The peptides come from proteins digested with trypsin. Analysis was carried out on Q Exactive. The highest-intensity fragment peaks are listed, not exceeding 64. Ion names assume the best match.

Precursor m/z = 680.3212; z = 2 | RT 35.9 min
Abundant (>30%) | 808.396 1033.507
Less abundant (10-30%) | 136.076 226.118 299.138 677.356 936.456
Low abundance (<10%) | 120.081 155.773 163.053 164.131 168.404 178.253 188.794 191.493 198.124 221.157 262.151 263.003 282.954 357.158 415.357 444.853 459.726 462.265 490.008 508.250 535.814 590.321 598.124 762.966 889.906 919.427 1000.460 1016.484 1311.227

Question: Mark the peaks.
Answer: {"262.151": "y2", "462.265": "y4", "590.321": "y5", "677.356": "y6", "808.396": "y7", "936.456": "y8", "1033.507": "y9", "919.427": "y8-17", "459.726": "y8-18^2", "1016.484": "y9-17", "508.250": "y9-18^2", "299.138": "a2", "198.124": "PQ-28 internal", "226.118": "PQ internal", "357.158": "PQM internal", "136.076": "imm. Y"}

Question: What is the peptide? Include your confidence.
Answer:
1. YYPQMSQSLSR | 99%